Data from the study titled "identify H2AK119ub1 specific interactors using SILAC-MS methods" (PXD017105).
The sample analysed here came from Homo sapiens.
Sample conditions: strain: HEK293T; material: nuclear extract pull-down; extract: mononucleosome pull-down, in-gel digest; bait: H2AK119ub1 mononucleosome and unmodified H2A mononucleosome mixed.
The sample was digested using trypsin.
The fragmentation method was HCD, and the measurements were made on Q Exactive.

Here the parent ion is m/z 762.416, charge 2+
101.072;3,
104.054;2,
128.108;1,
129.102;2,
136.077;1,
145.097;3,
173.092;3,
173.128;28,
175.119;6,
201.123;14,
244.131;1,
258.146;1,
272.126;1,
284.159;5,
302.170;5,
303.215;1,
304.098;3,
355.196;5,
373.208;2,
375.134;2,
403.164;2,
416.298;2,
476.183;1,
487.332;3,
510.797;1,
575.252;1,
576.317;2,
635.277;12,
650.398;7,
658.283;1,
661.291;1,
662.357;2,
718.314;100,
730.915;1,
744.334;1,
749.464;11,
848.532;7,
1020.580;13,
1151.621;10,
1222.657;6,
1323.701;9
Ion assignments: 175.119 y1, 303.215 y2, 416.298 y3, 487.332 y4, 650.398 y5, 749.464 y6, 848.532 y7, 1020.580 y8, 510.797 y8++, 1151.621 y9, 576.317 y9++, 1222.657 y10, 1323.701 y11, 662.357 y11++, 201.123 b2, 302.170 b3, 373.208 b4, 284.159 b3-H2O, 355.196 b4-H2O, 658.283 b6-H2O, 173.128 a2, 145.097 int. TA-CO, 173.092 int. TA, 304.098 int. MD(cam), 375.134 int. AMD(cam), 403.164 int. MD(cam)V, 476.183 int. TAMD(cam), 104.054 imm M, 136.077 imm Y
Top candidate: TVTAMD(cam)VVYALKR
How sure: fairly confident
Mods: carbamidomethylation on D6
Chemical formula: C67H114N18O20S
Calculated mass: 1522.8177 Da
Share of listed intensity explained: 55%
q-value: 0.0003
Species: Homo sapiens
Precursor neutral mass: 1522.817 Da